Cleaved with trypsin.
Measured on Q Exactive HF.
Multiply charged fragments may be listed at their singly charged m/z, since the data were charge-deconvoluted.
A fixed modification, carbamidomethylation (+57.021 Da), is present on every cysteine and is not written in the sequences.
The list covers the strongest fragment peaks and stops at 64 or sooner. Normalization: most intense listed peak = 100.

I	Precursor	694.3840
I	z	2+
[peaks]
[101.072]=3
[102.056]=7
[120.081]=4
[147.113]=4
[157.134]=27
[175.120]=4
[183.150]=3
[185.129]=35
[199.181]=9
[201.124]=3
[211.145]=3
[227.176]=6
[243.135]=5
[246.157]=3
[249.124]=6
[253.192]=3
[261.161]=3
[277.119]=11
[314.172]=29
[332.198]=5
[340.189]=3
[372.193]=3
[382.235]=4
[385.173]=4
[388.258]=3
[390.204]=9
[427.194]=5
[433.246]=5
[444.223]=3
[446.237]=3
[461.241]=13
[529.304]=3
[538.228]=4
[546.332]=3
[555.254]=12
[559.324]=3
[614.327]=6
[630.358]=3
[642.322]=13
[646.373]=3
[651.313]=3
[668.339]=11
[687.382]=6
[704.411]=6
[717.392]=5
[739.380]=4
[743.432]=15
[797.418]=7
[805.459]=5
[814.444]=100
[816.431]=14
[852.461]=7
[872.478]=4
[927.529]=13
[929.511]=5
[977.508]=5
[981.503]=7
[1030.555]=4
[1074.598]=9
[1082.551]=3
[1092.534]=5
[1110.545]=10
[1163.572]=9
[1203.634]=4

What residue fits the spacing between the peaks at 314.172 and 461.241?
A difference of 147.069 is observed; it matches phenylalanine (F), residue mass 147.068.

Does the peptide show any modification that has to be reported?
Nope.

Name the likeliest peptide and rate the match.
#1 ALEFLPSNQQIK, probability 99%

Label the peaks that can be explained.
immonium Q at 101.072; immonium E at 102.056; immonium F at 120.081; y1 at 147.113; a2 at 157.134; LP-CO internal at 183.150; b2 at 185.129; LP internal at 211.145; LE internal at 243.135; EF-CO internal at 249.124; FL internal at 261.161; EF internal at 277.119; b3 at 314.172; LEF-H2O internal at 372.193; y3 at 388.258; LEF internal at 390.204; PSNQ internal at 427.194; a4 at 433.246; b4 at 461.241; PSNQQ internal at 555.254; y5 at 630.358; PSNQQI internal at 668.339; y6 at 717.392; y7-NH3 at 797.418; y7 at 814.444; y8 at 927.529; y9 at 1074.598; y10 at 1203.634

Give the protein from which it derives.
NAD-specific glutamate dehydrogenase (gdhB2, A0ABY3Z564), residues 1297 to 1308.